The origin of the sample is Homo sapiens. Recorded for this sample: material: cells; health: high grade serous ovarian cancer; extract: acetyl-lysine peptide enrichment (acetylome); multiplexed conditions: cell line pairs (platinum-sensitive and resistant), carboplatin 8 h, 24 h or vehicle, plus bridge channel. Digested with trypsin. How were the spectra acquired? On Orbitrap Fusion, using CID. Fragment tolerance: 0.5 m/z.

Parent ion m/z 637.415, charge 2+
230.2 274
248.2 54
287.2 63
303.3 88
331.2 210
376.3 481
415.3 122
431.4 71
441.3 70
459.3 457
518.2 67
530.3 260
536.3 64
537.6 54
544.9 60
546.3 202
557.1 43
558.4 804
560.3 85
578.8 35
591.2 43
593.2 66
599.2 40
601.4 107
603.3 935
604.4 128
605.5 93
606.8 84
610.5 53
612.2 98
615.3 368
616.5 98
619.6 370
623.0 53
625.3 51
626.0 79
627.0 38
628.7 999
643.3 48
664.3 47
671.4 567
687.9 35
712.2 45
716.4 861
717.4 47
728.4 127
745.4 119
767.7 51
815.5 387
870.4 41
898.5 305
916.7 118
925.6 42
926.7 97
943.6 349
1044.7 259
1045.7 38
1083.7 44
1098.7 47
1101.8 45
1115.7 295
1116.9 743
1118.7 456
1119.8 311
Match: [TMT6plex]-TQVLGK[Acetyl]K[TMT6plex] - 99%
Matched intensity: 57% | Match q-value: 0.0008 | Source protein: Phosphorylated adapter RNA export protein (PHAX, Q9H814) | Location: 327-333 | Precursor neutral mass: 1272.815 Da
Peak assignments:
- 303.3: a1
- 331.2: b1
- 376.3: y1
- 431.4: a2
- 459.3: b2
- 530.3: a3
- 546.3: y2
- 558.4: b3
- 603.3: y3
- 604.4: y3 M+1
- 628.7: parent-18^2+
- 671.4: b4
- 716.4: y4
- 717.4: y4 M+1
- 728.4: b5
- 815.5: y5
- 898.5: b6
- 925.6: y6-18
- 943.6: y6